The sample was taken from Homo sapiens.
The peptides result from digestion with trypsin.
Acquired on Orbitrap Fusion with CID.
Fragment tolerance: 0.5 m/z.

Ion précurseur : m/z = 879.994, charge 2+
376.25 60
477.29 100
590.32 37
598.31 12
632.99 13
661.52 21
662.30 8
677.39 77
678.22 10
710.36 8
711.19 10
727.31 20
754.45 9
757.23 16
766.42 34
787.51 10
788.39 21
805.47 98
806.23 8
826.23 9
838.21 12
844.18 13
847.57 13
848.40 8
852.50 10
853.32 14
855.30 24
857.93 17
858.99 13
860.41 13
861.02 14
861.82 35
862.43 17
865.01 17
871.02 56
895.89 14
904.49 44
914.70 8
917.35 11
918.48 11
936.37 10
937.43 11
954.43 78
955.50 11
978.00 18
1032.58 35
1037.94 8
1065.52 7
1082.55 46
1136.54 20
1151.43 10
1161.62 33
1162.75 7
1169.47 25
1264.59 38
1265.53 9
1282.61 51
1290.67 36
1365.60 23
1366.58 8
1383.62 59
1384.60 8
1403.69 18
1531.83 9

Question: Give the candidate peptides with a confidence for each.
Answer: VQQLEEQVQSLTK(tmt) (99%)

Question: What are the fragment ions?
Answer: y1 at 376.25; y2 at 477.29; y3 at 590.32; b5 at 598.31; y4 at 677.39; y4 isotope at 678.22; b6-NH3 at 710.36; b6 at 727.31; y11++ at 766.42; y5-H2O at 787.51; y5-NH3 at 788.39; y5 at 805.47; b7 at 855.30; precursor-H2O++ at 871.02; y6 at 904.49; b8-H2O at 936.37; b8-NH3 at 937.43; b8 at 954.43; b8 isotope at 955.50; y7 at 1032.58; b9-NH3 at 1065.52; b9 at 1082.55; b10-H2O at 1151.43; y8 at 1161.62; y8 isotope at 1162.75; b10 at 1169.47; b11-H2O at 1264.59; b11-H2O isotope at 1265.53; b11 at 1282.61; y9 at 1290.67; b12-H2O at 1365.60; b12-H2O isotope at 1366.58; b12 at 1383.62; b12 isotope at 1384.60; y10 at 1403.69; y11 at 1531.83